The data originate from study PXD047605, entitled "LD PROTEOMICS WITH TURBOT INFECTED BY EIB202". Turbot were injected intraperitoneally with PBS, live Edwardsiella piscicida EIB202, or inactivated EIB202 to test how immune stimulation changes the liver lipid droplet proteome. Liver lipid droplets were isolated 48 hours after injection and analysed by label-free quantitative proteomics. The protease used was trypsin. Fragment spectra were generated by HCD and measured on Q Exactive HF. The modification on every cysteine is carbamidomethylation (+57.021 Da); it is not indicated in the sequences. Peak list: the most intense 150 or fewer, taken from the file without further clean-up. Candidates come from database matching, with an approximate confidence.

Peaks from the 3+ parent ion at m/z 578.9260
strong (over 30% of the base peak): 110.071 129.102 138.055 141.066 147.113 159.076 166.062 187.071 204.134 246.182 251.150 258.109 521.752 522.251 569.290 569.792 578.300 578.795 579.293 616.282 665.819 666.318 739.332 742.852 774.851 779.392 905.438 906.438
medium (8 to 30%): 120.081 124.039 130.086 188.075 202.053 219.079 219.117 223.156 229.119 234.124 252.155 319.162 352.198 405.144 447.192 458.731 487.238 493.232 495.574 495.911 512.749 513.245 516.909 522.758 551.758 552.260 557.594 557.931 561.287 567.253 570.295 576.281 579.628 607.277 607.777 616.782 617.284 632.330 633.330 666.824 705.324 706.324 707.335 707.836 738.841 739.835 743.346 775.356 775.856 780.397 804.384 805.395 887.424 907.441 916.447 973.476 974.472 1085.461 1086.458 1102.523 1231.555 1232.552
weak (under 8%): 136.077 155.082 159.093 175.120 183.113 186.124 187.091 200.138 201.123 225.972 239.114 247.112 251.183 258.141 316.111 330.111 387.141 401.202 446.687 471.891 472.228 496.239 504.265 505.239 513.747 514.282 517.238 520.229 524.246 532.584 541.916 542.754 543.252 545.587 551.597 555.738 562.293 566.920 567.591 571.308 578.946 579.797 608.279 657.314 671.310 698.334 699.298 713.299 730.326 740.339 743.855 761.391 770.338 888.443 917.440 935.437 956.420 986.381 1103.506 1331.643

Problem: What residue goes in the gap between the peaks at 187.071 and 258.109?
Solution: The spacing comes out at 71.038. That corresponds to alanine (A), residue mass 71.037.

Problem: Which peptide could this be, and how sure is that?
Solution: GEAM(+15.99)VEEGHFAGEEVK
Chance of being right: 0.99

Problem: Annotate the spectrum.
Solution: 665.819 y12²⁺; 187.071 b2; 159.076 a2; 666.318 y12²⁺ iso1; 147.113 y1; 774.851 y14²⁺; 616.282 y11²⁺; 129.102 y1-H2O; 779.392 y7; 739.332 y13²⁺; 110.071 immonium H; 246.182 y2; 258.109 b3; 742.852 y14-CH4SO²⁺; 775.356 y14²⁺ iso1; 607.277 y11-H2O²⁺; 219.079 int AM(+15.99); 632.330 y6; 616.782 y11²⁺ iso1; 739.835 y13²⁺ iso1; 607.777 y11-H2O²⁺ iso1; 130.086 y1-NH3; 561.287 y5; 551.758 y10²⁺; 707.335 y13-CH4SO²⁺; 552.260 y10²⁺ iso1; 487.238 y9²⁺; 775.856 y14²⁺ iso2; 1231.555 y11; 557.594 p-CH4SO³⁺; 973.476 y9; 707.836 y13-CH4SO²⁺ iso1; 557.931 p-CH4SO³⁺ iso1; 780.397 y7 iso1; 1102.523 y10; 458.731 y8²⁺; 1232.552 y11 iso1; 120.081 immonium F; 916.447 y8; 666.824 y12²⁺ iso2; 405.144 b4; 229.119 int VE; 219.117 int M(+15.99)V-CO; 447.192 int EAM(+15.99)V; 617.284 y11²⁺ iso2; 633.330 y6 iso1; 974.472 y9 iso1; 188.075 b2 iso1; 740.339 y13²⁺ iso2; 316.111 int EEG; 201.123 int VE-CO; 657.314 y12-NH3²⁺; 562.293 y5 iso1; 247.112 int M(+15.99)V; 730.326 y13-H2O²⁺; 761.391 y7-H2O; 608.279 y11-H2O²⁺ iso2; 542.754 y10-H2O²⁺; 504.265 y4; 543.252 y10-H2O²⁺ iso1
Likely co-fragmented peptide: IHTVEAWDGK (2+, m/z 578.29): 204.134 y2; 251.150 b2; 319.162 y3; 352.198 b3; 505.239 y4; 576.281 y5; 705.324 y6; 804.384 y7; 905.438 y8